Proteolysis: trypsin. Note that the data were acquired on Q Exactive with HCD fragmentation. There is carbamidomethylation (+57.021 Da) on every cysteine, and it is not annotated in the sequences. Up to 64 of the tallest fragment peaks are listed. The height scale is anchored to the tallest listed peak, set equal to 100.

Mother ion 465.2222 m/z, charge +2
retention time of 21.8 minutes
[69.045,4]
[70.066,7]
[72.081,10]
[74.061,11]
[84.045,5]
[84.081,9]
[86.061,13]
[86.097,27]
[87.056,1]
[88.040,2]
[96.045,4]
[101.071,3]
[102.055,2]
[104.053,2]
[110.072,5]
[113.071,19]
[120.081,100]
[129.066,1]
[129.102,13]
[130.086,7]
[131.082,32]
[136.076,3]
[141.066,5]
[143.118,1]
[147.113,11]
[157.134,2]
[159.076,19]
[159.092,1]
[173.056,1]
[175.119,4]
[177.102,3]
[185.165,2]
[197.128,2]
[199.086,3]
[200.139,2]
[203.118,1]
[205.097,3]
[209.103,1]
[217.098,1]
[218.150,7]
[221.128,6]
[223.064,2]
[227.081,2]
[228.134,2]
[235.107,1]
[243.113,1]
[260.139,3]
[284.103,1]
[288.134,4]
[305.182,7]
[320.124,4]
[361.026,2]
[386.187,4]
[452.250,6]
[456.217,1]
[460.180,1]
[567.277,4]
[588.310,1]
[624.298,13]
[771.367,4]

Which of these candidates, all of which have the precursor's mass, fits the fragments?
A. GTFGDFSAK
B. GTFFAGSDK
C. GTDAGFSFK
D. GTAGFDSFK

GTFGDFSAK, listed as A.

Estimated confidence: 0.99
Peak annotations: y1 (147.113), y2 (218.150), y3 (305.182), y4 (452.250), y5 (567.277), y6 (624.298), y7 (771.367), y7(2+) (386.187), b2 (159.076), y1-H2O (129.102), y1-NH3 (130.086), y2-H2O (200.139), b2-H2O (141.066), b3-H2O (288.134), b5-H2O (460.180), a2 (131.082), parent-H2O(2+) (456.217), int. GD (173.056), int. FG-CO (177.102), int. FG (205.097), int. FS-H2O (217.098), int. FS (235.107), int. FGD (320.124), imm T (74.061), imm K-NH3 (84.081), imm D (88.040), imm F (120.081)